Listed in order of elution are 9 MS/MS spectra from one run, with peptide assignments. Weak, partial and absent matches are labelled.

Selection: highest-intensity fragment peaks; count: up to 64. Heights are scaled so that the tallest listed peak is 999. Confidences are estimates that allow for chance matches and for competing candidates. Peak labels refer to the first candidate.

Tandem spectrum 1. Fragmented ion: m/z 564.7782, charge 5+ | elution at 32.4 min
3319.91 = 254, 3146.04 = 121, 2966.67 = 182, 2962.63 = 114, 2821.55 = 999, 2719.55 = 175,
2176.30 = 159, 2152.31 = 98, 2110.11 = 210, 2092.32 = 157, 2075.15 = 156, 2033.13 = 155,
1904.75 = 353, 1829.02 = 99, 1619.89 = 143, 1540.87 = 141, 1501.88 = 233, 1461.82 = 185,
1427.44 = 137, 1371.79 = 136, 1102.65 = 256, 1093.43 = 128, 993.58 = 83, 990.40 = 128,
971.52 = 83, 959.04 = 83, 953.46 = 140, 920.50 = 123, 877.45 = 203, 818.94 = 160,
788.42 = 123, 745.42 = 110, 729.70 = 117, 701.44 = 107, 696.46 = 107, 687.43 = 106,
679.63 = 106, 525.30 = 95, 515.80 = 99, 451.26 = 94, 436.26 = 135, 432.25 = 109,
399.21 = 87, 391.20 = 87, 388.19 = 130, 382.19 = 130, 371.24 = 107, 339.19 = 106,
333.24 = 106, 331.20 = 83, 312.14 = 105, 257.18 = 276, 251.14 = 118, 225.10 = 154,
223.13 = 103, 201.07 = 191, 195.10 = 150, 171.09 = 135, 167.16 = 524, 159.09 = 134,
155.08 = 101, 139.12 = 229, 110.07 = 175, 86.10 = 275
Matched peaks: no assignments
Likeliest peptide: none found

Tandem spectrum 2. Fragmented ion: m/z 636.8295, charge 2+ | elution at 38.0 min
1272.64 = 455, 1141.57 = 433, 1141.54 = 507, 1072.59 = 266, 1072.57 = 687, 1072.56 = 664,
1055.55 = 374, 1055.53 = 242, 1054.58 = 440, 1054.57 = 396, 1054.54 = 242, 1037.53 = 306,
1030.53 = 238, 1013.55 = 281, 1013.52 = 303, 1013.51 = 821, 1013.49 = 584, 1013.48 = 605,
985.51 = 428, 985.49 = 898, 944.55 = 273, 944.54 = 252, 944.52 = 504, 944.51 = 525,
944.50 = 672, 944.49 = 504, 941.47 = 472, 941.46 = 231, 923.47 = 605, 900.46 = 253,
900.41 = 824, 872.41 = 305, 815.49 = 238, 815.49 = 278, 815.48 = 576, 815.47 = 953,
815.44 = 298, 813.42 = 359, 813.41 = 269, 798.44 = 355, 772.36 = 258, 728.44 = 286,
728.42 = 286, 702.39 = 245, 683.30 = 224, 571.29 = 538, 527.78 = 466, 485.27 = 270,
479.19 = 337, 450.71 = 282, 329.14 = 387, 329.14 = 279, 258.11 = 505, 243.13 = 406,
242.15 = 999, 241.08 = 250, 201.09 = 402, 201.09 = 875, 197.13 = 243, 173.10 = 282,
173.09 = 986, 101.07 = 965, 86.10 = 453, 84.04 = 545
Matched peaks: 728.44 = y6; 815.48 = y7 +S; 944.51 = y8 +E; 1072.57 = y9 +Q; 201.09 = b2 +AE; 329.14 = b3 +Q; 772.36 = b7; 900.41 = b8 +Q; 450.71 = b8 2+; 1013.51 = b9 +L; 1141.57 = b10 +Q; 571.29 = b10 2+; 242.15 = y2-H2O; 243.13 = y2-NH3; 798.44 = y7-NH3; 1054.57 = y9-H2O; 1055.55 = y9-NH3; 527.78 = y9-H2O 2+; 173.09 = a2; 872.41 = a8; 985.51 = a9; 1272.64 = parent; 84.04 = Imm-E-H2O; 86.10 = Imm-L/I; 101.07 = Imm-Q
Likeliest peptide: AEQESARQLQL, 99%
Modifications: none; Source protein: Plectin (PLEC, Q15149); Taxon: Homo sapiens

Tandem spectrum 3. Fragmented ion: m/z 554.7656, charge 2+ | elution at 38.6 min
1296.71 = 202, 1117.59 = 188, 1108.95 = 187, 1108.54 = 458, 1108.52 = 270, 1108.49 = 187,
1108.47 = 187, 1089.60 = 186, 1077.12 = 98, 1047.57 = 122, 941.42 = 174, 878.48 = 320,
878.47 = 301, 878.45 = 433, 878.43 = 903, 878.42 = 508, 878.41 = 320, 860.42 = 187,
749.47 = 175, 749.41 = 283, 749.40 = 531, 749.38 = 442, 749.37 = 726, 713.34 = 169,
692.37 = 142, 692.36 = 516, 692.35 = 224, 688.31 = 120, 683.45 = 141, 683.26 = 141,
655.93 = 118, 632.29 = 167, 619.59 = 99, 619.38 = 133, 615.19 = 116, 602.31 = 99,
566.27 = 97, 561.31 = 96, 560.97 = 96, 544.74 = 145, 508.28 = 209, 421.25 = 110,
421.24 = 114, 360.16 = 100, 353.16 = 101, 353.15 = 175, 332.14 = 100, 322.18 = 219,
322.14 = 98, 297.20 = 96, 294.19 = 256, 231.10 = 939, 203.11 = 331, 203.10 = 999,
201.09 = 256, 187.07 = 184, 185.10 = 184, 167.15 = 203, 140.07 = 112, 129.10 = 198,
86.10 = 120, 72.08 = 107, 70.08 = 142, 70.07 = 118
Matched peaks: 322.18 = y2 +RF; 421.25 = y3 +V; 508.28 = y4 +S; 692.37 = y6 +PS; 749.40 = y7 +G; 878.43 = y8 +E; 231.10 = b2 +TE; 860.42 = y8-H2O; 203.10 = a2; 332.14 = a3; 1108.52 = parent; 70.07 = Imm-P
Likeliest peptide: TEEGPSSVRF, 95%
Modifications: none; Source protein: NHL repeat-containing protein 3 (NHLRC3, Q5JS37); Taxon: Homo sapiens

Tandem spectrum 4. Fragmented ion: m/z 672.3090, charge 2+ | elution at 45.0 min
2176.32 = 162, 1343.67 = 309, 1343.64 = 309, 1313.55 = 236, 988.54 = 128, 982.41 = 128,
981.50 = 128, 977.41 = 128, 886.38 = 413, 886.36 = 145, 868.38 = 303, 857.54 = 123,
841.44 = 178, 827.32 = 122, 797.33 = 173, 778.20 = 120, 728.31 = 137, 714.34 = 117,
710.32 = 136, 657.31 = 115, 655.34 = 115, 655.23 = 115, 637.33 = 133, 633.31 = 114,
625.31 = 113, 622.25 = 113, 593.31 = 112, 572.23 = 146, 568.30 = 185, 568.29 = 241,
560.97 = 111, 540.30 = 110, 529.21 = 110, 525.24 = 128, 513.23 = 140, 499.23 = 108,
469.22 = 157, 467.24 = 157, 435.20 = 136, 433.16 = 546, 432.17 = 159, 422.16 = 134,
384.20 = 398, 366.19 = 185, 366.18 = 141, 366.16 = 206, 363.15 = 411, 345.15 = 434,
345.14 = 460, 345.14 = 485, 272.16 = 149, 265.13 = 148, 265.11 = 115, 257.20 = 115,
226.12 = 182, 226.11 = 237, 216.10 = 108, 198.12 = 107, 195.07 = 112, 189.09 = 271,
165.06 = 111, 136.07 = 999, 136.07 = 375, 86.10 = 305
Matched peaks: 345.14 = b3 +SEQ; 432.17 = b4 +S; 529.21 = b5 +P; 728.31 = b7 +QA; 886.38 = b9 +SA; 710.32 = b7-H2O; 797.33 = b8-H2O; 868.38 = b9-H2O; 981.50 = b10-H2O; 982.41 = b10-NH3; 189.09 = a2; 272.16 = internal SAL; 345.14 = internal EQS; 568.30 = internal PQASAL; 86.10 = Imm-L/I; 136.07 = Imm-Y
Likeliest peptide: SEQSPQASALYY, 90%
Modifications: none; Source protein: Fanconi anemia group D2 protein (FANCD2, Q9BXW9); Taxon: Homo sapiens

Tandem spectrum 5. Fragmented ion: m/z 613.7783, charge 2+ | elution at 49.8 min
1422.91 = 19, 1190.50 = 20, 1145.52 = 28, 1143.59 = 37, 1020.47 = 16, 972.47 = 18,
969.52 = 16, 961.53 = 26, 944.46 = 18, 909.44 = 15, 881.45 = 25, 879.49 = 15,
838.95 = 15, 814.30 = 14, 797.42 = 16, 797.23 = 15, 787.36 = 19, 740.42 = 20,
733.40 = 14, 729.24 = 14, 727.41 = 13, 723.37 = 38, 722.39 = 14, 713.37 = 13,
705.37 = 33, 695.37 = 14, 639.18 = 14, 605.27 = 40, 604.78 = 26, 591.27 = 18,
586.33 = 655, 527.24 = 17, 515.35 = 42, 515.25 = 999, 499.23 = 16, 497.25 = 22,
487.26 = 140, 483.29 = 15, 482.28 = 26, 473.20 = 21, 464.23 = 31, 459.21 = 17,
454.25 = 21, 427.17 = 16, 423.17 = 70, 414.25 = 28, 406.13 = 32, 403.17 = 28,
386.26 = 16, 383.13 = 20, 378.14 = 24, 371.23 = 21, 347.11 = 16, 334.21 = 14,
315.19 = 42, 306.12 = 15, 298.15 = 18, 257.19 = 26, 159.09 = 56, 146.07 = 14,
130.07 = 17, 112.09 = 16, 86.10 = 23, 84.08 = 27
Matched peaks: no assignments
Likeliest peptide: no reliable match

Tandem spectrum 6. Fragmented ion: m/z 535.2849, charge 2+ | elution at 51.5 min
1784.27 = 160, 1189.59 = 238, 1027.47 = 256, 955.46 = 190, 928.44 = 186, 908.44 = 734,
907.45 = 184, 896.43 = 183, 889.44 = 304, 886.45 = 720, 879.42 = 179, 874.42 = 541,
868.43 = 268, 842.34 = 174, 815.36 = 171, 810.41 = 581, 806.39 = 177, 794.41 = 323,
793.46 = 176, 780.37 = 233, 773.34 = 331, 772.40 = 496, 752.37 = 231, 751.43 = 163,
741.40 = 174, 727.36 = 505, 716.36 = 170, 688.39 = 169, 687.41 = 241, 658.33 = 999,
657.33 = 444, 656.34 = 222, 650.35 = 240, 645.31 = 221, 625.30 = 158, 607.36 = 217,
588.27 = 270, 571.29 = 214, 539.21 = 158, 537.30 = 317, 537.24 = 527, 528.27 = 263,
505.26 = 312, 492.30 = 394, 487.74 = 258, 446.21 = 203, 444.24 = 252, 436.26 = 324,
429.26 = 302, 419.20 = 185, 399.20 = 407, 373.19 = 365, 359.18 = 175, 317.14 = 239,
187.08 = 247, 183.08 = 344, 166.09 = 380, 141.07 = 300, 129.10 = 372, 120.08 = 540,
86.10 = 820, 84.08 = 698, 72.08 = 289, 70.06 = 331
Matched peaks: no assignments
Likeliest peptide: no confident match

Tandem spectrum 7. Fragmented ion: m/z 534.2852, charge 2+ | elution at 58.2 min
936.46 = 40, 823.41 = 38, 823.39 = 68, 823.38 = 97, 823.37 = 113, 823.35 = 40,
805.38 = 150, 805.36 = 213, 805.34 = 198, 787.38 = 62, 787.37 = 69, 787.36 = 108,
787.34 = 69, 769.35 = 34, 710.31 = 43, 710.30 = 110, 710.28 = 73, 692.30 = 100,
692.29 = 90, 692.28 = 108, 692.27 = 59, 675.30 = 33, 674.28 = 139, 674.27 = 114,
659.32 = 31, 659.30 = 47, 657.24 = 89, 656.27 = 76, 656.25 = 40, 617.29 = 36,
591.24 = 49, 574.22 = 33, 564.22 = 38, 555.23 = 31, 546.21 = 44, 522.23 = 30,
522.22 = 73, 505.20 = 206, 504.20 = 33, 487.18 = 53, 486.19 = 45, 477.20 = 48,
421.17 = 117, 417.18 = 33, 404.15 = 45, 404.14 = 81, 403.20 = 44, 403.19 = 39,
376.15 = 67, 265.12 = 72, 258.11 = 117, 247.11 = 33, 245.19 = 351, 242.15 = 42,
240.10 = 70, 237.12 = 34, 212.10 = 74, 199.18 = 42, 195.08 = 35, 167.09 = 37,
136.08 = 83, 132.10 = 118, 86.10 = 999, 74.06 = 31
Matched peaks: 132.10 = y1 +L; 245.19 = y2 +L; 258.11 = b2 +QE; 421.17 = b3 +Y; 522.22 = b4 +T; 710.30 = b6 +ST; 823.38 = b7 +L; 936.46 = b8 +L; 240.10 = b2-H2O; 404.14 = b3-NH3; 504.20 = b4-H2O; 505.20 = b4-NH3; 591.24 = b5-H2O; 692.29 = b6-H2O; 805.36 = b7-H2O; 237.12 = internal YT-CO; 247.11 = internal YT-H2O; 265.12 = internal YT; 86.10 = Imm-L/I; 136.08 = Imm-Y
Likeliest peptide: QEYTSTLLL, 95%
Modifications: none; Source protein: SAM domain-containing protein SAMSN-1 (SAMSN1, Q9NSI8); Taxon: Homo sapiens

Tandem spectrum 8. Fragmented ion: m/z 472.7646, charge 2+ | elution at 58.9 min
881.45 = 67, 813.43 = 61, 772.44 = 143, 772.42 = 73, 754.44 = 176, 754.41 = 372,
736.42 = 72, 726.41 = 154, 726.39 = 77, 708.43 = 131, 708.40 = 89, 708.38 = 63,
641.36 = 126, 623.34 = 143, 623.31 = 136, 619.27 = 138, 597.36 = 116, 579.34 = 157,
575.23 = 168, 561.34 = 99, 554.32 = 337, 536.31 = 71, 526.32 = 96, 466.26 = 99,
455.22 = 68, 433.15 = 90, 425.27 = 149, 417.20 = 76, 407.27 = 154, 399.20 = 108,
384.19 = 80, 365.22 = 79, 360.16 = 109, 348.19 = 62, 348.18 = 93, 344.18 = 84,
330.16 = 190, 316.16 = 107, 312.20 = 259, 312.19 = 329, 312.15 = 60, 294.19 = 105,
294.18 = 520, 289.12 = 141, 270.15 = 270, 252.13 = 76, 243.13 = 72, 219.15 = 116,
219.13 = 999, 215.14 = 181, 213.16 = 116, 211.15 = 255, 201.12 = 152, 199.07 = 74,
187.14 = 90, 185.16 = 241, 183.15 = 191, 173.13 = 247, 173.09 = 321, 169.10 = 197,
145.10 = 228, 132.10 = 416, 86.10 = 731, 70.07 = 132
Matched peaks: 132.10 = y1 +L; 219.13 = y2 +S; 348.18 = y3 +E; 772.44 = y7; 173.09 = b2 +TA; 270.15 = b3 +P; 597.36 = b6 +LTL; 726.41 = b7 +E; 813.43 = b8 +S; 201.12 = y2-H2O; 330.16 = y3-H2O; 754.44 = y7-H2O; 252.13 = b3-H2O; 365.22 = b4-H2O; 466.26 = b5-H2O; 579.34 = b6-H2O; 708.40 = b7-H2O; 145.10 = a2; 169.10 = internal AP; 183.15 = internal PL-CO; 187.14 = internal LT-CO; 211.15 = internal PL; 215.14 = internal LT; 243.13 = internal LE; 294.18 = internal PLT-H2O; 312.19 = internal PLT; 344.18 = internal TLE; 425.27 = internal PLTL; 554.32 = internal PLTLE; 641.36 = internal PLTLES; 70.07 = Imm-P; 86.10 = Imm-L/I
Likeliest peptide: TAPLTLESL, 85%
Modifications: none; Source protein: F-box only protein 3 (FBXO3, Q9UK99); Taxon: Homo sapiens

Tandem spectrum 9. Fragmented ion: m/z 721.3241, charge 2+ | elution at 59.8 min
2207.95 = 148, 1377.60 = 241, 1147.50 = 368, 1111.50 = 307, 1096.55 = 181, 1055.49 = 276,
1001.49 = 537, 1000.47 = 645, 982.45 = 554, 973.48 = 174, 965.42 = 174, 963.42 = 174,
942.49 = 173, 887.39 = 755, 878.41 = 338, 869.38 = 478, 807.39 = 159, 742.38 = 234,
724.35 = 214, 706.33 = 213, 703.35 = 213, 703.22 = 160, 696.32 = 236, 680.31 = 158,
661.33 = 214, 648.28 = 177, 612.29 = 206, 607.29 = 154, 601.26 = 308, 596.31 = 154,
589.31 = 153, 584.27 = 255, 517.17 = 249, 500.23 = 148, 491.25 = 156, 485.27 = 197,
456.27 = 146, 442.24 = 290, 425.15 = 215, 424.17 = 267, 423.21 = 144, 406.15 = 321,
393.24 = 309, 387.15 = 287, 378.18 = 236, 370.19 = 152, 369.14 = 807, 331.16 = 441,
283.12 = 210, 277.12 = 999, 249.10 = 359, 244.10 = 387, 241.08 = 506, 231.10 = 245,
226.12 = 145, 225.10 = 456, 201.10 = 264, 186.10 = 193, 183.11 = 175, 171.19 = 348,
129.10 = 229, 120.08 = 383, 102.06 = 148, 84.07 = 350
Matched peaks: 1055.49 = y8; 387.15 = b3 +EEQ; 500.23 = b4 +I; 887.39 = b7 +SHY; 1000.47 = b8 +L; 1147.50 = b9 +M[Oxidation]; 277.12 = y2-H2O; 491.25 = y4-CH4SO; 878.41 = y7-CH4SO; 648.28 = y10-NH3 2+; 241.08 = b2-H2O; 369.14 = b3-H2O; 706.33 = b6-H2O; 869.38 = b7-H2O; 982.45 = b8-H2O; 102.06 = a1; 231.10 = a2; 120.08 = Imm-F
Likeliest peptide: EEQISHYLM[Oxidation]EF, 99%
Modifications: oxidation on M9; Source protein: S-acyl fatty acid synthase thioesterase, medium chain (OLAH, Q9NV23); Taxon: Homo sapiens

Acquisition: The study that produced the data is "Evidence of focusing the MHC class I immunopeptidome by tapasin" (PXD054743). Organism: Homo sapiens. Experimental condition: strain: LCL 721.220; material: B-lymphoblast cell line; genotype: HLA-B*44:05 W147A mutant with tapasin; extract: MHC class I immunoaffinity purified peptides, acid eluted; fraction: 3. Measurement was carried out with no protease digestion. Instrument = TripleTOF 5600.